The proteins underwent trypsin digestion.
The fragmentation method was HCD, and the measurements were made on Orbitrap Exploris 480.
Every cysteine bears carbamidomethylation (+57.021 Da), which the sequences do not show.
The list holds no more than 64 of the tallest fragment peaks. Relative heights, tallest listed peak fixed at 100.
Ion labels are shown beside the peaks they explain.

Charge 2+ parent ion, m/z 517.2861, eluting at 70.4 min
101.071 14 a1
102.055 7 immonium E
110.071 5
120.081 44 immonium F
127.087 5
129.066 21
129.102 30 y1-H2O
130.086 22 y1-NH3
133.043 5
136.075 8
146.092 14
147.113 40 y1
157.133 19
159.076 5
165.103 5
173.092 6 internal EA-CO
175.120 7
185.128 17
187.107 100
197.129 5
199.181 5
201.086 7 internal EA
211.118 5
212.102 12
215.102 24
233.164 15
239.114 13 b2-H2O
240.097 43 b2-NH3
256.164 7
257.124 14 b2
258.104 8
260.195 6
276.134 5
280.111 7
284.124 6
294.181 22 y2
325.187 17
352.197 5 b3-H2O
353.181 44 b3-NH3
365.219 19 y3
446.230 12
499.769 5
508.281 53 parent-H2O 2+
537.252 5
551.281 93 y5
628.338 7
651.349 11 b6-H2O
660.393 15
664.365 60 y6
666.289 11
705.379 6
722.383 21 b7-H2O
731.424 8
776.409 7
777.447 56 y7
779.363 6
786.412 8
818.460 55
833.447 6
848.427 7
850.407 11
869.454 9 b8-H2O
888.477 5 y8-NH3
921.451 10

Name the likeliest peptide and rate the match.
1) QQLLGEAFK - 99%

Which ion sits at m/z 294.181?
m/z 294.181 is y2: the last 2 residues (FK), charge 1+.

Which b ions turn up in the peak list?
b2.

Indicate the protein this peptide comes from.
Parvulin-like PPIase (ppiD, Q1MGE3, Rhizobium johnstonii), residues 437 to 445; number of other genes with the same peptide: 16.

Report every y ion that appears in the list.
y1, y2, y3, y5, y6 and y7.